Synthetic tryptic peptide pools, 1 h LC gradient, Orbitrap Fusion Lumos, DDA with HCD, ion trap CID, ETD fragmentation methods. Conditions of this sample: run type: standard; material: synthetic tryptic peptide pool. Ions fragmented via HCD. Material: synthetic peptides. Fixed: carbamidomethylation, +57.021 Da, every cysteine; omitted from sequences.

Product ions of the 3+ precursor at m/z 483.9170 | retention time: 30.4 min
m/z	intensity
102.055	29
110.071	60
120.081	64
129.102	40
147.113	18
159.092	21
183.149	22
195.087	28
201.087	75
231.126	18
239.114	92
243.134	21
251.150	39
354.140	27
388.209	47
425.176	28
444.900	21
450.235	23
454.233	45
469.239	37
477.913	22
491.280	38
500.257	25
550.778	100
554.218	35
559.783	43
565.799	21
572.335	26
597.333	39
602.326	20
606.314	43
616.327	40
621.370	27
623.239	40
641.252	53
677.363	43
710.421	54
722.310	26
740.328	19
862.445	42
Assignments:
* 469.239 = y4
* 597.333 = y5
* 710.421 = y6
* 606.314 = y11^2
* 450.235 = y12^3
* 239.114 = b2
* 354.140 = b3
* 425.176 = b4
* 554.218 = b5
* 641.252 = b6
* 740.328 = b7
* 559.783 = b10^2
* 616.327 = b11^2
* 201.087 = y2-18
* 623.239 = b6-18
* 722.310 = b7-18
* 550.778 = b10-18^2
* 477.913 = prec-18^3
* 243.134 = LE internal
* 251.150 = HL internal
* 102.055 = E immonium
* 110.071 = H immonium
Candidate peptides:
- THDAESVLKHLEA [near certain, 99%]
Theoretical neutral mass: 1448.7260 Da | Precursor error: +2.2 ppm | Intensity explained: 63% | Measured neutral mass: 1448.729 Da | Peptide ends: one end was not made by the enzyme | Order not shown by the fragments: E12-A13